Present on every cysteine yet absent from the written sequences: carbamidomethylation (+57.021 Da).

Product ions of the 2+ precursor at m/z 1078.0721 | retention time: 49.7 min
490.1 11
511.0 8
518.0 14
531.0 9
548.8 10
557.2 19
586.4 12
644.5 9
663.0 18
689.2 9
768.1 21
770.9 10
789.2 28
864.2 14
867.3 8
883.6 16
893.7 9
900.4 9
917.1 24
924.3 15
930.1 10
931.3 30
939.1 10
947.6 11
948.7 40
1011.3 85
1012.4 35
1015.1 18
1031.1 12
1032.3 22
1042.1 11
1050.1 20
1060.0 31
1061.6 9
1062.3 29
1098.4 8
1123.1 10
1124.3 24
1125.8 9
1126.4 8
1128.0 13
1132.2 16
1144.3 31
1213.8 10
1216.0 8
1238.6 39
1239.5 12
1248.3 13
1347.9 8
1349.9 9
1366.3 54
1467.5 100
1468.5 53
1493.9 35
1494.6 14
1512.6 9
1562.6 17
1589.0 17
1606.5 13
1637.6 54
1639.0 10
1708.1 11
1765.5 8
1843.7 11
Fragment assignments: 548.8 = y5 | 924.3 = y8 +YVL | 1011.3 = y9 +S | 1124.3 = y10 +I | 1238.6 = y11 +N | 1366.3 = y12 +Q | 1467.5 = y13 +T | 1637.6 = y15 +GL | 1765.5 = y17 +GA | 518.0 = b5 | 789.2 = b8 +GLT | 917.1 = b9 +Q | 1031.1 = b10 +N | 1144.3 = b11 +I | 1606.5 = b15 | 531.0 = y5-H2O | 1562.6 = y14-H2O | 557.2 = b6-H2O | 900.4 = b9-NH3 | 1126.4 = b11-H2O | 490.1 = a5 | 1012.4 = y9+i | 1239.5 = y11+i | 1468.5 = y13+i
Call: FLEGAGLTQNISYVLTTAEK
Posterior probability: 99%
PTMs: none | Precursor error: +4.1 ppm | Explained intensity: 54% | Cleavages seen: 9 of 19 | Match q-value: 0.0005 | Protein's organism: Trichococcus patagoniensis | Stretches of unproven order: F1-E3, G4-A5, G6-L7, Y13-L15, T16-K20

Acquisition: Origin (species): Trichococcus patagoniensis. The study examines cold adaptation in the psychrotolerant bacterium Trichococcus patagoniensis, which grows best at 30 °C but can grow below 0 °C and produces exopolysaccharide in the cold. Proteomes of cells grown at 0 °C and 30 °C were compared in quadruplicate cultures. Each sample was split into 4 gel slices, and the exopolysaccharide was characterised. Sample conditions: strain: DSM 18806T; material: cells; treatment: growth at 30 °C; extract: French press lysate, in-gel tryptic digest; fraction: gel slice a. Cleaved with trypsin. Fragment spectra were generated by CID and measured on LTQ Orbitrap. Fragment tolerance: 0.5 m/z.